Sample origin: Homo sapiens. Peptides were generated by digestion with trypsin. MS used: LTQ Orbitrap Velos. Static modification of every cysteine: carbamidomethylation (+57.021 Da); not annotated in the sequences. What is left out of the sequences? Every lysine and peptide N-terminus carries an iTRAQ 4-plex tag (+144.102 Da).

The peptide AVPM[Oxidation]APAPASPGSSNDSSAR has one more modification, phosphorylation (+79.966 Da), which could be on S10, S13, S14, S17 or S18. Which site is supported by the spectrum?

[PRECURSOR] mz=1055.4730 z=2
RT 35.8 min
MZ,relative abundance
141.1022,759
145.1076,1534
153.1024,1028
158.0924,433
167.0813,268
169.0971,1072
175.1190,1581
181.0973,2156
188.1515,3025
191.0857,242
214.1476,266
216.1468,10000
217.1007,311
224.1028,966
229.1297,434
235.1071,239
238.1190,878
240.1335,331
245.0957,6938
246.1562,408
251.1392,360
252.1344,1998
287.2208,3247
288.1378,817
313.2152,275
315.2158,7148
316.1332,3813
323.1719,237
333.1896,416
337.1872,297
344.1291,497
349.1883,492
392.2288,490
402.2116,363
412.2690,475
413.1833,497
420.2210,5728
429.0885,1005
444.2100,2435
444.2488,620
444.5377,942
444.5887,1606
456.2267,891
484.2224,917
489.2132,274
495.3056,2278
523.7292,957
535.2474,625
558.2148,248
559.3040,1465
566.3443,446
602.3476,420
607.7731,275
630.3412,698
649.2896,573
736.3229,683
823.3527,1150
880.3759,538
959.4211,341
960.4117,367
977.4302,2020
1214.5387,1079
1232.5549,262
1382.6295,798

What is seen for y8 at 823.3527, y9 at 880.3759 and y10 at 977.4302 fits S10 and does not fit S13. Judged by y7 at 736.3229, y8 at 823.3527 and y10 at 977.4302, the fit is to S10 and not to S14. Putting the modification on S10 matches y4 at 420.2210, y8 at 823.3527 and y10 at 977.4302; putting it on S17 does not. Result: site S10, AVPM[Oxidation]APAPAS[Phospho]PGSSNDSSAR.

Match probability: 99%
Assignments:
- 216.1468: b1
- 315.2158: b2
- 245.0957: int(PM[Oxidation])
- 420.2210: y4
- 316.1332: int(PM[Oxidation]A)
- 287.2208: a2
- 188.1515: a1
- 495.3056: b4-CH4SO
- 977.4302: y10
- 175.1190: y1
- 145.1076: whole tag
- 559.3040: b4
- 823.3527: y8
- 1214.5387: y13-H3PO4
- 169.0971: int(AP)
- 523.7292: y11-H3PO4²⁺
- 484.2224: int(PM[Oxidation]APA)
- 1382.6295: y15-H3PO4
- 141.1022: int(AP-CO)
- 630.3412: b5
- 736.3229: y7
- 535.2474: y5
- 649.2896: y6
- 880.3759: y9
- 413.1833: int(PM[Oxidation]AP)
- 412.2690: b3
- 566.3443: b5-CH4SO
- 229.1297: y2-NH3
- 158.0924: y1-NH3
- 602.3476: a5
- 333.1896: y3
- 246.1562: y2
- 960.4117: y10-NH3
- 402.2116: y4-H2O
- 959.4211: y10-H2O
- 240.1335: int(APA)
- 217.1007: int(PM[Oxidation]-CO)
- 337.1872: int(APAP)
- 607.7731: y13-H3PO4²⁺
- 489.2132: y10²⁺
- 558.2148: int(PGSSND)